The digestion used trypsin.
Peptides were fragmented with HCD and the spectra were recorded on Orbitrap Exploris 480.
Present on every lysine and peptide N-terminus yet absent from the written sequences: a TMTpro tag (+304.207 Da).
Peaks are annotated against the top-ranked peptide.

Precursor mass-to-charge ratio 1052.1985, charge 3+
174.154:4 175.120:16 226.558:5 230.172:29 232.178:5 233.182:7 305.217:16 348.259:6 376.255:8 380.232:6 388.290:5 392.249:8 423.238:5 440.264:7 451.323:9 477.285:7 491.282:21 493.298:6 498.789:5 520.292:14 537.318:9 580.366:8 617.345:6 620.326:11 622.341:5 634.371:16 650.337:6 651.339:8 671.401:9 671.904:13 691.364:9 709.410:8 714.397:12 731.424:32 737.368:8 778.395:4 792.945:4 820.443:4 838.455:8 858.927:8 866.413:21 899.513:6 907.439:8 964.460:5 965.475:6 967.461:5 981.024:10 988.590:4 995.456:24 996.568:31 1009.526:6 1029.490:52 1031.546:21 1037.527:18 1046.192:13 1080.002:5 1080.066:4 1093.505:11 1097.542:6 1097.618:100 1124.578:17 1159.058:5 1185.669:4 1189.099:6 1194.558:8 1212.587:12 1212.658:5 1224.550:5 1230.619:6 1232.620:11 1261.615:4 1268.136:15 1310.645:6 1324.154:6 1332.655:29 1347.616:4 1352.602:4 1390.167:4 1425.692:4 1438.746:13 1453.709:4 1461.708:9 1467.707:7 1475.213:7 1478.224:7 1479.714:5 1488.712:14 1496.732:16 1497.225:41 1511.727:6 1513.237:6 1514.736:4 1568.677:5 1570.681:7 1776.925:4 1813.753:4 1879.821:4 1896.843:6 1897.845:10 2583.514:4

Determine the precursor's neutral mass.
M = (m/z − 1.00728) × 3 = 3153.574 Da.

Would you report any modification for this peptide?
No, none to report.

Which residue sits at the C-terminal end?
It is arginine (R).

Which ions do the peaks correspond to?
175.120	y1+ +R
440.264	y4+ +PPA
537.318	y5+ +P
634.371	y6+ +P
731.424	y7+ +P
899.513	y9+ +PA
996.568	y10+ +P
498.789	y10++
1097.618	y11+ +T
1438.746	y14+ +PED
981.024	y19++
1031.546	y20++ +T
1124.578	y22++ +GE
1189.099	y23++ +E
1232.620	y24++ +S
1268.136	y25++ +A
1332.655	y26++ +E
1390.167	y27++ +D
376.255	b1+ +A
491.282	b2+ +D
620.326	b3+ +E
691.364	b4+ +A
778.395	b5+ +S
907.439	b6+ +E
964.460	b7+ +G
1093.505	b8+ +E
1194.558	b9+ +T
858.927	b14++
1029.490	b17++ +PED
1212.587	b21++
423.238	y4-NH3+
520.292	y5-NH3+
617.345	y6-NH3+
714.397	y7-NH3+
1324.154	y26-NH3++
348.259	a1+
1046.192	p-H2O+++
305.217	cleaved tag

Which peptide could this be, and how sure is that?
  ADEASEGETPAPTRPEDTPPAPPPPPAR (firm)

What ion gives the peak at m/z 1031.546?
At m/z 1031.546 the ion is y20++, which denotes the last 20 residues (TPAPTRPEDTPPAPPPPPAR), charge 2+.

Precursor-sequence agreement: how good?
Calculation gives m/z 1052.1919, hence an error of +6.3 ppm.

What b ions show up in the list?
b1, b2, b3, b4, b5, b6, b7, b8, b9, b14, b17 and b21.

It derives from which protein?
F-box only protein 46 (Fbxo46, Q8BG80), residues 330 to 357.